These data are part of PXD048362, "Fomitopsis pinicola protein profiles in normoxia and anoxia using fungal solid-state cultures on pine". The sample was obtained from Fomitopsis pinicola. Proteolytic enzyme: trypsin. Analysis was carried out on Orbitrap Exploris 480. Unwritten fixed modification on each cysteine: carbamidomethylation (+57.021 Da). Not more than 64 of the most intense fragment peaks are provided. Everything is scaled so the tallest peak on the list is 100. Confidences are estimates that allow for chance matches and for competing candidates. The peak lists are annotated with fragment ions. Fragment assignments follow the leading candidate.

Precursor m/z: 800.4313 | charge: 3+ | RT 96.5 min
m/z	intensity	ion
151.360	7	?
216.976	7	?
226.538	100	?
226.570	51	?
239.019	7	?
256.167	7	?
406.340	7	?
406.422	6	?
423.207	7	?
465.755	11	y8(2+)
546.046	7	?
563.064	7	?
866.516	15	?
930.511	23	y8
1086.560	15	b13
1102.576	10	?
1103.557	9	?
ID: LALAGSM[Oxidation]AGGIAGLVGNPGEILM[Oxidation]VR (tentative, 60%) or other (tentative, 40%)
Measured neutral mass: 2398.272 Da